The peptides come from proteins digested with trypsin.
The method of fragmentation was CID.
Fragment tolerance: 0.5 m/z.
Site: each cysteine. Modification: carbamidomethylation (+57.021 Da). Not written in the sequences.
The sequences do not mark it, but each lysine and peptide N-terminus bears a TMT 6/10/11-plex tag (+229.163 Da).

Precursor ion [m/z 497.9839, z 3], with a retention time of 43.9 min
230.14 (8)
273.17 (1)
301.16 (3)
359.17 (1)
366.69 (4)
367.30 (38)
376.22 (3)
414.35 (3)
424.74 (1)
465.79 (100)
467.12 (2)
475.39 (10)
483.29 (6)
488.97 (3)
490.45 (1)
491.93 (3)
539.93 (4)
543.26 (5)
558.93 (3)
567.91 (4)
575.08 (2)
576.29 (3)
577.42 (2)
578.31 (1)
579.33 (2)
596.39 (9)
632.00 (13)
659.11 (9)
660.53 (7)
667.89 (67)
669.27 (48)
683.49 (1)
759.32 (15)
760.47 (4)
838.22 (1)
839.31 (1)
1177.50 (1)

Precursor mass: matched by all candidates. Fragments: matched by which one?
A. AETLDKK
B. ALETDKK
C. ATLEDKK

Answer: B

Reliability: 99%
Interpreted peaks:
| m/z | ion |
|---|---|
| 301.16 | b(1) |
| 367.30 | y(2) 2+ |
| 376.22 | y(1) |
| 414.35 | b(2) |
| 475.39 | y(4) 2+ |
| 491.93 | precursor-H2O 3+ |
| 539.93 | y(5) 2+ |
| 543.26 | b(3) |
| 558.93 | b(6) 2+ |
| 596.39 | y(6) 2+ |
| 759.32 | b(5) |
| 760.47 | b(5) M+1 |